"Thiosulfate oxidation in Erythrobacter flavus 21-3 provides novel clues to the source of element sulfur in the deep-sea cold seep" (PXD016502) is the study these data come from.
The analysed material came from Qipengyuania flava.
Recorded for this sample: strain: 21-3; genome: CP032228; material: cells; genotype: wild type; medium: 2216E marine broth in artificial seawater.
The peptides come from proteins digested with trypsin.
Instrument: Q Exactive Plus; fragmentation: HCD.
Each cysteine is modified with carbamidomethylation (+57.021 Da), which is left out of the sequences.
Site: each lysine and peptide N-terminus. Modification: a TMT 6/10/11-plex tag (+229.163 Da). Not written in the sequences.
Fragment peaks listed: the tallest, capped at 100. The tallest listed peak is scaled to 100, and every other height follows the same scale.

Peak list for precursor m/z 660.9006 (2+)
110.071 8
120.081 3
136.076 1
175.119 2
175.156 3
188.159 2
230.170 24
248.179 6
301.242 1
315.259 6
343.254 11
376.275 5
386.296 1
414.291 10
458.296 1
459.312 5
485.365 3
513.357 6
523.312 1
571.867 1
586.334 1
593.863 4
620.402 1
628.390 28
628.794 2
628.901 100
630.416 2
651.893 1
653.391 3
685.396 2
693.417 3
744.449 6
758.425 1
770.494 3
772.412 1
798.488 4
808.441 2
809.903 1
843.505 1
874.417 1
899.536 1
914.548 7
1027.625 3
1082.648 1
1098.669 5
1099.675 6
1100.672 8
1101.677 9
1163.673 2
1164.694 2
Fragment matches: {"y_1 +K": 376.28, "y_2 +M[+15.9949]": 523.31, "y_4 +GL": 693.42, "y_5 +D": 808.44, "b_1 +L": 343.25, "b_2 +A": 414.29, "b_3 +V": 513.36, "b_4 +D": 628.39, "b_5 +G": 685.40, "b_6 +L": 798.49, "y_2-CH4SO": 459.31, "y_5-CH4SO": 744.45, "y_7-CH4SO": 914.55, "a_1": 315.26, "a_2": 386.30, "a_3": 485.37, "a_6": 770.49, "p-CH4SO^2": 628.90, "p-H2O^2": 651.89, "intact tag": 230.17}
Call: LAVDGLM[+15.9949]K 0.99
Chemical formula: C53[13C]8H107N11[15N]2O16S
Calculated monoisotopic mass: 1319.7889 Da
Mass error: -1.7 ppm
Share of listed intensity explained: 73%
Bonds covered: 7 of 7
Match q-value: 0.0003
Precursor neutral mass: 1319.787 Da
Order not fixed by the main ion series: none